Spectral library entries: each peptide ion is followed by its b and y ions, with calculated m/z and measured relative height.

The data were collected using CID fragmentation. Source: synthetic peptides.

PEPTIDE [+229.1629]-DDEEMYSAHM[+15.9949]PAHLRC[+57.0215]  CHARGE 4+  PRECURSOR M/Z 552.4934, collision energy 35
<peaks>
(179.048 76) [y_1]
(293.150 61) [y_4²⁺]
(335.150 30) [y_2]
(345.197 151) [b_1]
(346.497 61) [y_8³⁺]
(370.176 45) [y_9³⁺]
(377.195 76) [y_6²⁺]
(399.187 151) [y_10³⁺]
(448.234 106) [y_3]
(450.713 106) [y_7²⁺]
(453.541 333) [y_11³⁺]
(460.224 121) [b_2]
(497.221 348) [y_12³⁺]
(519.242 575) [y_8²⁺]
(540.236 439) [y_13³⁺]
(583.250 61) [y_14³⁺]
(585.293 227) [y_4]
(587.247 182) [b_13³⁺]
(589.267 288) [b_3]
(598.277 999) [y_10²⁺]
(621.592 166) [y_15³⁺]
(624.941 15) [b_14³⁺]
(654.274 136) [b_9²⁺]
(656.330 91) [y_5]
(676.975 151) [b_15³⁺]
(679.808 969) [y_11²⁺]
(718.309 848) [b_4]
(727.792 182) [b_10²⁺]
(745.328 257) [y_12²⁺]
(753.382 318) [y_6]
(809.850 45) [y_13²⁺]
(811.837 45) [b_12²⁺]
(849.350 575) [b_5]
(900.418 45) [y_7]
(1012.413 45) [b_6]
</peaks>

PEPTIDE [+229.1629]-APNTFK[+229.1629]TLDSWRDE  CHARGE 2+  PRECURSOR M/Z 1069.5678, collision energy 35
<peaks>
(301.207 10) [b_1]
(419.188 10) [y_3]
(512.303 20) [b_3]
(605.268 20) [y_4]
(609.866 10) [b_7²⁺]
(613.351 20) [b_4]
(666.408 20) [b_8²⁺]
(689.862 10) [y_9²⁺]
(692.300 719) [y_5]
(723.922 50) [b_9²⁺]
(760.419 30) [b_5]
(763.396 20) [y_10²⁺]
(807.327 50) [y_6]
(813.920 40) [y_11²⁺]
(860.477 20) [b_11²⁺]
(919.468 549) [y_13²⁺]
(920.411 160) [y_7]
(938.528 170) [b_12²⁺]
(996.041 999) [b_13²⁺]
(1021.458 70) [y_8]
(1117.677 50) [b_6]
(1218.725 30) [b_7]
(1331.809 40) [b_8]
(1378.716 30) [y_9]
(1446.836 639) [b_9]
(1525.785 20) [y_10]
(1626.833 10) [y_11]
(1837.928 110) [y_13]
</peaks>

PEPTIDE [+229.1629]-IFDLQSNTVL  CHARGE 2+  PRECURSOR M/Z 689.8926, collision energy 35
<peaks>
(661.352 999) [y_6]
(846.492 999) [b_5]
(1148.615 999) [b_8]
</peaks>

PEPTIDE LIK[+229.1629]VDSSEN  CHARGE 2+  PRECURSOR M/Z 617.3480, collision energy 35
<peaks>
(227.175 60) [b_2]
(262.103 50) [y_2]
(342.254 20) [b_4²⁺]
(349.135 50) [y_3]
(399.768 50) [b_5²⁺]
(436.167 110) [y_4]
(443.284 50) [b_6²⁺]
(486.800 130) [b_7²⁺]
(504.264 110) [y_7²⁺]
(551.194 999) [y_5]
(560.806 350) [y_8²⁺]
(584.433 579) [b_3]
(650.263 200) [y_6]
(683.502 270) [b_4]
(798.529 280) [b_5]
(885.561 190) [b_6]
(972.593 180) [b_7]
(1007.521 170) [y_7]
(1101.635 50) [b_8]
</peaks>

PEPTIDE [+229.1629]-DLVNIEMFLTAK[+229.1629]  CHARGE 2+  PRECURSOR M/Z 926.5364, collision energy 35
<peaks>
(345.197 500) [b_1]
(376.276 430) [y_1]
(447.313 380) [y_2]
(458.281 500) [b_2]
(548.361 539) [y_3]
(557.350 689) [b_3]
(648.365 20) [y_9²⁺]
(661.445 420) [y_4]
(671.393 859) [b_4]
(697.899 30) [y_10²⁺]
(754.441 20) [y_11²⁺]
(784.477 699) [b_5]
(808.513 470) [y_5]
(913.519 470) [b_6]
(939.553 500) [y_6]
(1044.560 480) [b_7]
(1068.596 999) [y_7]
(1181.680 310) [y_8]
(1191.628 519) [b_8]
(1295.723 879) [y_9]
(1304.712 420) [b_9]
(1394.792 380) [y_10]
(1405.760 220) [b_10]
(1476.797 60) [b_11]
(1507.876 230) [y_11]
</peaks>

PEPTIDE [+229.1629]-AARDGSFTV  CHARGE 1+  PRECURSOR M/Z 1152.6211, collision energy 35
<peaks>
(372.244 90) [b_2]
(510.256 10) [y_5]
(528.346 250) [b_3]
(625.283 20) [y_6]
(643.372 999) [b_4]
(700.394 60) [b_5]
(781.384 60) [y_7]
(787.426 40) [b_6]
(852.421 80) [y_8]
(934.494 170) [b_7]
(1035.542 370) [b_8]
</peaks>

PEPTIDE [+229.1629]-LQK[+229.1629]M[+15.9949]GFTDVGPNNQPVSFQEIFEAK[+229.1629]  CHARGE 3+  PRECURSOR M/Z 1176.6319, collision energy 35
<peaks>
(376.276 80) [y_1]
(447.313 110) [y_2]
(471.313 20) [b_2]
(576.355 110) [y_3]
(590.352 10) [b_6²⁺]
(698.389 320) [b_8²⁺]
(723.424 260) [y_4]
(747.923 140) [b_9²⁺]
(762.419 130) [y_11²⁺]
(776.434 50) [b_10²⁺]
(824.960 10) [b_11²⁺]
(826.448 20) [y_12²⁺]
(828.571 30) [b_3]
(836.508 160) [y_5]
(881.982 100) [b_12²⁺]
(883.470 20) [y_13²⁺]
(939.003 120) [b_13²⁺]
(940.491 30) [y_14²⁺]
(965.551 120) [y_6]
(975.606 50) [b_4]
(989.018 100) [y_15²⁺]
(1003.032 679) [b_14²⁺]
(1017.528 260) [y_16²⁺]
(1032.628 20) [b_5]
(1051.559 60) [b_15²⁺]
(1067.062 50) [y_17²⁺]
(1093.609 230) [y_7]
(1101.093 190) [b_16²⁺]
(1124.576 30) [y_18²⁺]
(1144.609 539) [b_17²⁺]
(1179.696 20) [b_6]
(1218.143 70) [b_18²⁺]
(1240.677 150) [y_8]
(1277.145 10) [y_21²⁺]
(1280.744 40) [b_7]
(1282.173 60) [b_19²⁺]
(1327.710 400) [y_9]
(1346.694 140) [b_20²⁺]
(1350.662 10) [y_22²⁺]
(1395.771 140) [b_8]
(1403.236 210) [b_21²⁺]
(1426.778 60) [y_10]
(1476.770 110) [b_22²⁺]
(1494.839 290) [b_9]
(1523.831 999) [y_11]
(1529.291 20) [y_23²⁺]
(1541.291 170) [b_23²⁺]
(1551.860 160) [b_10]
(1576.810 180) [b_24²⁺]
(1593.321 10) [y_24²⁺]
(1651.889 60) [y_12]
(1762.956 50) [b_12]
(1765.932 50) [y_13]
(1876.999 60) [b_13]
(1879.975 20) [y_14]
(1977.028 40) [y_15]
</peaks>

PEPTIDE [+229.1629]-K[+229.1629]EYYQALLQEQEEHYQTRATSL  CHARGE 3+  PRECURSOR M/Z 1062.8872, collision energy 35
<peaks>
(358.739 20) [b_2²⁺]
(440.271 50) [b_3²⁺]
(521.802 120) [b_4²⁺]
(538.778 40) [y_9²⁺]
(547.320 90) [y_5]
(585.832 539) [b_5²⁺]
(587.428 170) [b_1]
(603.299 10) [y_10²⁺]
(621.350 969) [b_6²⁺]
(648.367 170) [y_6]
(667.820 10) [y_11²⁺]
(677.892 999) [b_7²⁺]
(716.471 110) [b_2]
(731.850 40) [y_12²⁺]
(734.434 709) [b_8²⁺]
(776.426 260) [y_7]
(796.371 60) [y_13²⁺]
(798.464 519) [b_9²⁺]
(860.400 90) [y_14²⁺]
(862.985 380) [b_10²⁺]
(879.534 100) [b_3]
(916.942 80) [y_15²⁺]
(927.014 440) [b_11²⁺]
(939.489 549) [y_8]
(973.484 140) [y_16²⁺]
(991.535 430) [b_12²⁺]
(1009.003 130) [y_17²⁺]
(1042.597 450) [b_4]
(1073.032 50) [y_18²⁺]
(1076.548 320) [y_9]
(1124.586 480) [b_14²⁺]
(1154.564 30) [y_19²⁺]
(1170.656 160) [b_5]
(1205.591 410) [y_10]
(1236.095 40) [y_20²⁺]
(1241.693 160) [b_6]
(1270.147 330) [b_16²⁺]
(1300.617 50) [y_21²⁺]
(1320.671 80) [b_17²⁺]
(1334.634 150) [y_11]
(1354.777 180) [b_7]
(1398.721 30) [b_18²⁺]
(1462.692 150) [y_12]
(1467.861 230) [b_8]
(1484.764 30) [b_20²⁺]
(1591.735 140) [y_13]
(1595.920 70) [b_9]
(1719.793 110) [y_14]
(1724.962 60) [b_10]
(1832.877 50) [y_15]
(1853.021 10) [b_11]
(1945.961 10) [y_16]
(1982.063 20) [b_12]
</peaks>

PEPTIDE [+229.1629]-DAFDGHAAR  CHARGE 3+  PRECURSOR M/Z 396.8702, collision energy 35
<peaks>
(159.100 10) [y_3²⁺]
(175.119 280) [y_1]
(227.630 310) [y_4²⁺]
(246.156 160) [y_2]
(256.140 999) [y_5²⁺]
(313.654 220) [y_6²⁺]
(317.193 949) [y_3]
(345.197 210) [b_1]
(387.188 280) [y_7²⁺]
(416.234 240) [b_2]
(422.707 410) [y_8²⁺]
(436.709 330) [b_6²⁺]
(454.252 150) [y_4]
(472.227 100) [b_7²⁺]
(507.746 210) [b_8²⁺]
(511.274 130) [y_5]
(563.303 190) [b_3]
(626.300 100) [y_6]
(678.330 619) [b_4]
(735.351 270) [b_5]
</peaks>

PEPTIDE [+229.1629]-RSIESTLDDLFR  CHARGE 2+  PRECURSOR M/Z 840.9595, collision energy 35
<peaks>
(322.187 20) [y_2]
(386.271 60) [b_1]
(435.271 639) [y_3]
(452.258 60) [b_6²⁺]
(473.303 20) [b_2]
(508.801 30) [b_7²⁺]
(550.298 829) [y_4]
(566.314 80) [b_8²⁺]
(586.387 50) [b_3]
(604.812 10) [y_10²⁺]
(623.827 250) [b_9²⁺]
(665.325 50) [y_5]
(680.370 80) [b_10²⁺]
(715.430 260) [b_4]
(753.904 200) [b_11²⁺]
(778.409 60) [y_6]
(802.462 50) [b_5]
(879.457 10) [y_7]
(903.510 40) [b_6]
(966.489 290) [y_8]
(1016.594 40) [b_7]
(1095.532 40) [y_9]
(1131.621 999) [b_8]
(1208.616 50) [y_10]
(1246.648 779) [b_9]
(1295.648 180) [y_11]
(1359.732 40) [b_10]
(1506.800 130) [b_11]
</peaks>

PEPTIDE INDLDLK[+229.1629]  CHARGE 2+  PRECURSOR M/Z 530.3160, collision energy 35
<peaks>
(228.134 120) [b_2]
(343.161 310) [b_3]
(359.239 10) [y_4²⁺]
(376.276 999) [y_1]
(416.753 20) [y_5²⁺]
(456.245 260) [b_4]
(473.774 90) [y_6²⁺]
(489.360 470) [y_2]
(571.272 290) [b_5]
(604.387 739) [y_3]
(684.356 270) [b_6]
(717.471 230) [y_4]
(832.498 330) [y_5]
(946.541 30) [y_6]
</peaks>